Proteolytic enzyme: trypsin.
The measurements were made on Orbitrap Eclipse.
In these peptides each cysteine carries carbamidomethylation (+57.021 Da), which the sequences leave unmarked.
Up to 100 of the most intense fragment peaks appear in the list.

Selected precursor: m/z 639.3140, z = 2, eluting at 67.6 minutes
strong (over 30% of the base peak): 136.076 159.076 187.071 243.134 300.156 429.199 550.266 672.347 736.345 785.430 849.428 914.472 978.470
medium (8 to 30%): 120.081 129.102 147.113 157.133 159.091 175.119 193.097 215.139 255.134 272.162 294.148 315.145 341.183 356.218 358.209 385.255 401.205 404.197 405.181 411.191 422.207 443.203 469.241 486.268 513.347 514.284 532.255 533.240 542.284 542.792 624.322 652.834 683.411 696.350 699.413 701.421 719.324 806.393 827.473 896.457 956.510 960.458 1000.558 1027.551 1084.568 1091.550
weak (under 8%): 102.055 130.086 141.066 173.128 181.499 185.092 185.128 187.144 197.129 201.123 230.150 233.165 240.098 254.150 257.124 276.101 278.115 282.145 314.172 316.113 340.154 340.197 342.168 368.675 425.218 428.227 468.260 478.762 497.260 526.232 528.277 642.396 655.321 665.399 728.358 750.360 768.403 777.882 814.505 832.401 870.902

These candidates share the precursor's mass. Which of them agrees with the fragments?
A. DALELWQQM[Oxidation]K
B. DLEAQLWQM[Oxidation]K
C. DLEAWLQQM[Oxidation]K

Selected: A, DALELWQQM[Oxidation]K. Totals of matched b and y ions: 15 for A, 6 for B and 8 for C.

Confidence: 0.99
Assignments:
102.055 → immonium E
129.102 → y1-H2O
130.086 → y1-NH3
147.113 → y1
157.133 → int. AL-CO
159.076 → a2
159.091 → immonium W
185.128 → int. AL
187.071 → b2
215.139 → int. LE-CO
230.150 → y2-CH4SO
243.134 → int. LE
257.124 → int. QQ
272.162 → a3
276.101 → int. QM[Oxidation]
282.145 → b3-H2O
294.148 → y2
300.156 → b3
314.172 → int. ALE
315.145 → int. WQ
356.218 → int. LEL
358.209 → y3-CH4SO
368.675 → y5++
401.205 → a4
404.197 → y3-H2O
405.181 → y3-NH3
411.191 → b4-H2O
422.207 → y3
425.218 → y6++
428.227 → int. LWQ
429.199 → b4
443.203 → int. WQQ
486.268 → y4-CH4SO
514.284 → a5
532.255 → y4-H2O
533.240 → y4-NH3
542.284 → b5
550.266 → y4
672.347 → y5-CH4SO
719.324 → y5-NH3
728.358 → b6
736.345 → y5
785.430 → y6-CH4SO
832.401 → y6-NH3
849.428 → y6
914.472 → y7-CH4SO
960.458 → y7-H2O
978.470 → y7
1027.551 → y8-CH4SO
1091.550 → y8